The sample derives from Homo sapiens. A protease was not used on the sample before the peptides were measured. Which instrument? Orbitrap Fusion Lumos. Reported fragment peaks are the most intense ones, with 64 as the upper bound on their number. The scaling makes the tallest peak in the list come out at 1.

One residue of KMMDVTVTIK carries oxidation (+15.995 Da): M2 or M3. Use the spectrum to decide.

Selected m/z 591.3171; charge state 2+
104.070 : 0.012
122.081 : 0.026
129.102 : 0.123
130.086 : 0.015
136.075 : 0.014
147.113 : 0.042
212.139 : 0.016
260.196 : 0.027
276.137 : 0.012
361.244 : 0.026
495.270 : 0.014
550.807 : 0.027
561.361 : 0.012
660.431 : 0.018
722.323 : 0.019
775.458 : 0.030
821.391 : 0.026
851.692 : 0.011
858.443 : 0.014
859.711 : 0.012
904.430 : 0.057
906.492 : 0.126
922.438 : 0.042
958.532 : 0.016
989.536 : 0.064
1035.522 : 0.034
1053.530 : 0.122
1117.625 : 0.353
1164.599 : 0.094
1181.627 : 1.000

The signal assigned to b2 at 276.137 and y8 at 906.492 is compatible with M2 and not with M3. It is on M2, making the peptide KM(+15.99)MDVTVTIK.

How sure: very high, 99%
Assignments: 1181.627 precursor, 906.492 y8, 129.102 y1-18, 1053.530 y9, 989.536 y9-64, 904.430 b8-18, 922.438 b8, 147.113 y1, 1035.522 b9, 775.458 y7, 260.196 y2, 361.244 y3, 821.391 b7, 722.323 b6, 660.431 y6, 212.139 b2-64, 130.086 y1-17, 858.443 b8-64, 561.361 y5, 276.137 b2